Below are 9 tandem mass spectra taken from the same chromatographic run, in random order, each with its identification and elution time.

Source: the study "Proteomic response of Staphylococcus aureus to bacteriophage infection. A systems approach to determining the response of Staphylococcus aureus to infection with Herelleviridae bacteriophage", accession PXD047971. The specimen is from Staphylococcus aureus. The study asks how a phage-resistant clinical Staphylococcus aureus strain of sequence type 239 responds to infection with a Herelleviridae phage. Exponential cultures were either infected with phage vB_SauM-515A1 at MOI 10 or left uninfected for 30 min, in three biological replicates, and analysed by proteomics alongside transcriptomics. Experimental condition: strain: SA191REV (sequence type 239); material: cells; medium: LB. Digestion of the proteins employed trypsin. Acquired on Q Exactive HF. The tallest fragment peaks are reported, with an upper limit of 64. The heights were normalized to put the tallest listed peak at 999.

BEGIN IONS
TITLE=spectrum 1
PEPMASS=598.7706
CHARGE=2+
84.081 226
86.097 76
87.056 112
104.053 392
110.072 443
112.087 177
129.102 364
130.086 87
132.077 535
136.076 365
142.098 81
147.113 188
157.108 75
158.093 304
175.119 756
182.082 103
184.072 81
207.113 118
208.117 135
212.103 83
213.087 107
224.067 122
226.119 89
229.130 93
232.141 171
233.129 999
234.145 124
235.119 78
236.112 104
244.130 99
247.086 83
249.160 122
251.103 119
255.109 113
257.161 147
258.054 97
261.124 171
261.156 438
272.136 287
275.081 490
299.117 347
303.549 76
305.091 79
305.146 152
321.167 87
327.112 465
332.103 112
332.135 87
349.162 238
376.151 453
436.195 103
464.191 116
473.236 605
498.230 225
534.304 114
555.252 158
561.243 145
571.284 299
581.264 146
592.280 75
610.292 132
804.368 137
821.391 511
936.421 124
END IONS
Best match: PYDPNHPDNK
Confidence: 0.99
Fragment annotation:
K-NH3 immonium	84.081
N immonium	87.056
H immonium	110.072
y1-H2O	129.102
y1-NH3	130.086
Y immonium	136.076
y1	147.113
a2	233.129
y2-NH3	244.130
b2	261.124
y2	261.156
internal PNH	349.162
b3	376.151
internal DPNH	464.191
y4	473.236
internal PNHPD	561.243
y5-H2O	592.280
y5	610.292
y7-NH3	804.368
y7	821.391
y8	936.421
RT: 31.4 min

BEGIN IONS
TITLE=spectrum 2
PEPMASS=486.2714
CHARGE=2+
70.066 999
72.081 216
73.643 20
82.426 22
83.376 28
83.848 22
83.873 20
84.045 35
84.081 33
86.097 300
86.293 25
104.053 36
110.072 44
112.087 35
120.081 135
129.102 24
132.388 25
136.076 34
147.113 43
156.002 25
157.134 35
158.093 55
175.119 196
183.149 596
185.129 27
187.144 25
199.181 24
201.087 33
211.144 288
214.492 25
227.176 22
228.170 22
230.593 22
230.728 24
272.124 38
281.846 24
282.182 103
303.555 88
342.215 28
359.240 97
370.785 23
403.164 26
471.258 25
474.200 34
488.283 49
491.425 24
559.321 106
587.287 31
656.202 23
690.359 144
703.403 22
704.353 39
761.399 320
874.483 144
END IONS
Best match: PLAMAEALR
Confidence: 0.99
Fragment annotation:
P immonium	70.066
E-H2O immonium	84.045
L/I immonium	86.097
M immonium	104.053
R-NH3 immonium	112.087
internal LA-CO	157.134
y1-NH3	158.093
y1	175.119
a2	183.149
internal LA	185.129
internal AE	201.087
b2	211.144
internal AEA	272.124
b3	282.182
y3-NH3	342.215
y3	359.240
internal AMAE	403.164
y4-NH3	471.258
y4	488.283
y5	559.321
y6	690.359
y7	761.399
y8	874.483
RT: 97.1 min

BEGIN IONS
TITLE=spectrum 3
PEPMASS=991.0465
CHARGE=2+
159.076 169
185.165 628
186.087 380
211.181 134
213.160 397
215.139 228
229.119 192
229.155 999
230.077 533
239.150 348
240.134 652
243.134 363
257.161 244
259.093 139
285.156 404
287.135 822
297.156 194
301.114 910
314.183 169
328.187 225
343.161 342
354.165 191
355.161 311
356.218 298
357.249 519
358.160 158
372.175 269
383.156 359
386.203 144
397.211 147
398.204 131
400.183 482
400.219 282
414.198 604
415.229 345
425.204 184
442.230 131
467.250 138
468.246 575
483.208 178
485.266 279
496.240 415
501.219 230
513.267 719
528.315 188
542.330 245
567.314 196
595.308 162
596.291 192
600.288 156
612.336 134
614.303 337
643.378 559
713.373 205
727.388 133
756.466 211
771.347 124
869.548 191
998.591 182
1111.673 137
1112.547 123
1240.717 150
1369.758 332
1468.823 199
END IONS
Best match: VLDNAVEELELITGQKPL
Confidence: 0.99
Fragment annotation:
a2	185.165
b2	213.160
y2	229.155
internal NAV	285.156
internal TGQ	287.135
internal DNA	301.114
internal GQK	314.183
b3	328.187
internal LDN	343.161
internal EEL-H2O	354.165
internal LEL	356.218
y3	357.249
internal VEE	358.160
internal EEL	372.175
internal DNAV	400.183
internal ITGQ	400.219
internal LDNA	414.198
internal TGQK	415.229
b4-NH3	425.204
b4	442.230
b5-NH3	496.240
internal EELE	501.219
b5	513.267
y5	542.330
b6-NH3	595.308
b6	612.336
y6	643.378
y7	756.466
y8	869.548
y9	998.591
y10	1111.673
b10	1112.547
y11	1240.717
y12	1369.758
y13	1468.823
RT: 113.7 min

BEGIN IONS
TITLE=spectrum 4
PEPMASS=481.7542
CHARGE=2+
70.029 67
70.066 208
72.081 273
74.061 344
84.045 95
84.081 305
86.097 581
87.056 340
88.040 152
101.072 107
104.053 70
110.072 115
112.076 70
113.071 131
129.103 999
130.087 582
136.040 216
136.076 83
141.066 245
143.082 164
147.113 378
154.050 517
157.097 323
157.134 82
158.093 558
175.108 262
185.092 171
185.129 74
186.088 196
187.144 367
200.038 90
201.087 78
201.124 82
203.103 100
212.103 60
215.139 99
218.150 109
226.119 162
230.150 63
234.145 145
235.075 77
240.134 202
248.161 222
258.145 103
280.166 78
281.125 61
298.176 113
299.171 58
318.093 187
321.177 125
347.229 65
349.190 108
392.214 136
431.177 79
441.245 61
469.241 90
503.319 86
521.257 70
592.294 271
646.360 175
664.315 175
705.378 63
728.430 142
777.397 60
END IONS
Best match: TTNPSLMAK
Confidence: 0.99
Fragment annotation:
P immonium	70.066
a1	74.061
K-NH3 immonium	84.081
L/I immonium	86.097
N immonium	87.056
M immonium	104.053
y1-H2O	129.103
y1-NH3	130.087
y1	147.113
a2	175.108
b2-H2O	185.092
y2-NH3	201.124
b2	203.103
y2	218.150
internal PSL-H2O	280.166
internal PSL	298.176
y3	349.190
y6	646.360
RT: 43.6 min

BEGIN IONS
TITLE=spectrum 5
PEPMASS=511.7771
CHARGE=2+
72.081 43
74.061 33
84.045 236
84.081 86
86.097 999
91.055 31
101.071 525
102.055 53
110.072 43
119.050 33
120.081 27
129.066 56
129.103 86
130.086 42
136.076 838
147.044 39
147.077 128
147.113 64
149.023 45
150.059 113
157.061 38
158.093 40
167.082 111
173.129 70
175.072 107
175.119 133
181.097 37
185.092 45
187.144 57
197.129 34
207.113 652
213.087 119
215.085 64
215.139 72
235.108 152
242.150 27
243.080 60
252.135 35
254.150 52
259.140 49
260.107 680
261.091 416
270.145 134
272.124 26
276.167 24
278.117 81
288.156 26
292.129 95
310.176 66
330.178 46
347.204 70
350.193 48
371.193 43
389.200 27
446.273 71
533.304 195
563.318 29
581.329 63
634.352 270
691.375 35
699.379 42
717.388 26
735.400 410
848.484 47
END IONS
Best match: SSITTSVATR
Confidence: 0.99
Fragment annotation:
V immonium	72.081
T immonium	74.061
L/I immonium	86.097
a2	147.077
b2-H2O	157.061
y1-NH3	158.093
b2	175.072
y1	175.119
y2-NH3	259.140
b3-H2O	270.145
y2	276.167
b3	288.156
y3-NH3	330.178
y3	347.204
b4-H2O	371.193
b4	389.200
y4	446.273
y5	533.304
y6	634.352
y7-H2O	717.388
y7	735.400
y8	848.484
RT: 43.5 min

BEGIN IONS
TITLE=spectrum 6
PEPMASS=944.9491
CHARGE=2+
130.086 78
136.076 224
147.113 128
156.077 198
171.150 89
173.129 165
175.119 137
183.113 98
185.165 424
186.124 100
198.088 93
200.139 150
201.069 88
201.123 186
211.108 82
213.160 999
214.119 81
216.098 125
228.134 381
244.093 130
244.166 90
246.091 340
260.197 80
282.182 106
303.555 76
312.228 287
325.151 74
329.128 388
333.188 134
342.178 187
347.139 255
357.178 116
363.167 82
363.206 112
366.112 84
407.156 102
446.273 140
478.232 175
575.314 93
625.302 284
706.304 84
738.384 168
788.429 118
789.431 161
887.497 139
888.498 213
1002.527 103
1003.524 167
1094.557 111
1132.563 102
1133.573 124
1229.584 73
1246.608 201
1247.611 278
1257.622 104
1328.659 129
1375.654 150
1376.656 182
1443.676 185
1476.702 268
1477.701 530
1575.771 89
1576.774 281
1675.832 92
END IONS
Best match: MNTVDAYENLLFDCLK
Confidence: 0.99
Fragment annotation:
y1-NH3	130.086
Y immonium	136.076
y1	147.113
b2	246.091
y2	260.197
b3-H2O	329.128
b3	347.139
internal ENL	357.178
y3	363.206
internal FDC	366.112
internal YEN	407.156
y4	478.232
y5	625.302
y6	738.384
y9	1094.557
y10	1257.622
y11	1328.659
y12	1443.676
RT: 119.7 min

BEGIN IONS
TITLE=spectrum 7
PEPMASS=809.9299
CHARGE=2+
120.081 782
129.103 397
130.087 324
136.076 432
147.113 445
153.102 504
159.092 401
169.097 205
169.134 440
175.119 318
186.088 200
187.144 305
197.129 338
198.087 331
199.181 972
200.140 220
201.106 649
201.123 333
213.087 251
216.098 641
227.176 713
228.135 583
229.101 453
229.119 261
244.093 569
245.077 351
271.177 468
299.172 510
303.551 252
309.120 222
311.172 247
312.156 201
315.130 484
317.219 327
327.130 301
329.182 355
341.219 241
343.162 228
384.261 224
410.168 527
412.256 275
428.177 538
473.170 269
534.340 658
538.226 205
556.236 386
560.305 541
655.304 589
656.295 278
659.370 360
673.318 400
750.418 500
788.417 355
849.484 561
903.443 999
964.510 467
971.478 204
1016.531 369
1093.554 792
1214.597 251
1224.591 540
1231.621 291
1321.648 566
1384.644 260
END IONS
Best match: ILAPMEDVTDIVFR
Confidence: 0.99
Fragment annotation:
F immonium	120.081
y1	175.119
a2	199.181
b2	227.176
internal PMED	473.170
y4	534.340
y6	750.418
y7	849.484
y8	964.510
y9	1093.554
y10	1224.591
y11	1321.648
RT: 109.4 min

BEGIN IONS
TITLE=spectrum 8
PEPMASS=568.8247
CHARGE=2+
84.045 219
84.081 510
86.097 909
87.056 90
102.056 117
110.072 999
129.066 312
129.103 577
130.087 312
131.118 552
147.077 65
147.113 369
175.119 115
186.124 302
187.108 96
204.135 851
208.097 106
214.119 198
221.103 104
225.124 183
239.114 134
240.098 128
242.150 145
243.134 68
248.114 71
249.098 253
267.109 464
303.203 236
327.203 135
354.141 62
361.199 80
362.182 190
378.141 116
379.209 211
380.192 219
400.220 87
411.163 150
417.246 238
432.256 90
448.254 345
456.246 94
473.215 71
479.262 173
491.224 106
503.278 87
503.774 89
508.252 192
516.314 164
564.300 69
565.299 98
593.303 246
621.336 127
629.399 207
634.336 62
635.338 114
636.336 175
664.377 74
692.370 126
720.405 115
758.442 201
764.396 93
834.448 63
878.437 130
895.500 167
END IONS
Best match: LQHELVNVGK
Confidence: 0.99
Fragment annotation:
E-H2O immonium	84.045
K-NH3 immonium	84.081
L/I immonium	86.097
N immonium	87.056
E immonium	102.056
H immonium	110.072
y1-H2O	129.103
y1-NH3	130.087
y1	147.113
y2-H2O	186.124
y2-NH3	187.108
y2	204.135
internal VN	214.119
b2-NH3	225.124
internal HE-CO	239.114
b2	242.150
internal EL	243.134
internal HE-H2O	249.098
internal HE	267.109
y3	303.203
internal LVN	327.203
b3-H2O	361.199
b3-NH3	362.182
b3	379.209
internal HEL	380.192
y4-NH3	400.220
y4	417.246
y8(2+)	448.254
internal ELVN	456.246
internal HELV	479.262
b4-NH3	491.224
y9-H2O(2+)	503.278
y9-NH3(2+)	503.774
b4	508.252
y5	516.314
b5	621.336
y6	629.399
b6	720.405
y7	758.442
b7	834.448
y8	895.500
RT: 46.4 min

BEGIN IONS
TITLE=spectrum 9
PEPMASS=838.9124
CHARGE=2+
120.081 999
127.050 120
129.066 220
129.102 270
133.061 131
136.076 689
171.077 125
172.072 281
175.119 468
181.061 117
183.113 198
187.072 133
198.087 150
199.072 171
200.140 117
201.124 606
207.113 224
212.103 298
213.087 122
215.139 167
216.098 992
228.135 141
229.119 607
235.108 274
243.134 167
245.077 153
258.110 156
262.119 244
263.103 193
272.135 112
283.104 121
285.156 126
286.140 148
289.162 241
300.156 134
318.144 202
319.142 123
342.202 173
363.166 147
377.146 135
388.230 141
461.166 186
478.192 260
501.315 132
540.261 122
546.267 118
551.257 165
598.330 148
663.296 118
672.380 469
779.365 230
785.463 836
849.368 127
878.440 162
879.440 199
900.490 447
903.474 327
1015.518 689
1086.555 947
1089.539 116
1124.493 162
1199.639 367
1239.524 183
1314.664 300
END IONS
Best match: TNFDLAN(deam)DLGNLVNR
Confidence: 0.99
Fragment annotation:
F immonium	120.081
internal GN	172.072
y1	175.119
internal AN(deam)	187.072
b2-H2O	198.087
b2-NH3	199.072
internal NL-CO	200.140
internal DL-CO	201.124
b2	216.098
internal NL	228.135
internal DL	229.119
internal FD-CO	235.108
internal NF	262.119
internal FD	263.103
y2-NH3	272.135
internal LGN	285.156
internal DLG	286.140
y2	289.162
internal DLA	300.156
b3	363.166
internal NFD	377.146
y3	388.230
b4-NH3	461.166
b4	478.192
y4	501.315
y5-NH3	598.330
y6	672.380
y7	785.463
y8	900.490
y9	1015.518
y10	1086.555
y11	1199.639
y12	1314.664
RT: 99.6 min